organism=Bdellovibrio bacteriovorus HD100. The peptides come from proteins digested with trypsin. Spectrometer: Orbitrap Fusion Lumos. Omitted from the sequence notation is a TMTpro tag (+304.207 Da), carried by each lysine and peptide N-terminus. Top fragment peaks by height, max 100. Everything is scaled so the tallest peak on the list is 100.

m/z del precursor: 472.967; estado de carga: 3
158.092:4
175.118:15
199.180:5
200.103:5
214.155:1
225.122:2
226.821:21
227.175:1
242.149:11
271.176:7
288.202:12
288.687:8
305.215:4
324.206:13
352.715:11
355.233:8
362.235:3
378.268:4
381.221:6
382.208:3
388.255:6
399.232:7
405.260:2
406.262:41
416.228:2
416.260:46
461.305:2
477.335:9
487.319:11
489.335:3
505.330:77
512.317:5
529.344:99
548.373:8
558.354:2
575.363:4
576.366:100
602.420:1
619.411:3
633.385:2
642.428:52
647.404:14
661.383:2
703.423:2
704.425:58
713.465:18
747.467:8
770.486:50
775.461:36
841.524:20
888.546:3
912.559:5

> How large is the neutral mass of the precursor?
Using (m/z − 1.00728) × 3, the mass is 1415.879 Da.

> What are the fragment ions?
y1 at 175.118 | y2 at 288.202 | y3 at 416.260 | y4 at 529.344 | y5 at 642.428 | y6 at 713.465 | y7 at 770.486 | y8 at 841.524 | y9 at 912.559 | b1 at 406.262 | b2 at 505.330 | b3 at 576.366 | b4 at 647.404 | b5 at 704.425 | b6 at 775.461 | b7 at 888.546 | y1-NH3 at 158.092 | y2-NH3 at 271.176 | y3-NH3 at 399.232 | y4-NH3 at 512.317 | b2-H2O at 487.319 | b3-H2O at 558.354 | a1 at 378.268 | a2 at 477.335 | a3 at 548.373 | a4 at 619.411 | a6 at 747.467 | int. LL-CO at 199.180 | int. AAG at 200.103 | int. LQ-CO at 214.155 | int. LL at 227.175 | int. LQ at 242.149 | int. LLQ at 355.233 | tag ion at 305.215

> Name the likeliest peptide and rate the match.
TVAAGALLQLR
Estimated probability: 99%
Next best: nothing close

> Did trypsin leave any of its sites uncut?
It has none.

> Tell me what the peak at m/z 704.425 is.
The peak at m/z 704.425 comes from b5, that is, the first 5 residues (TVAAG), charge 1+.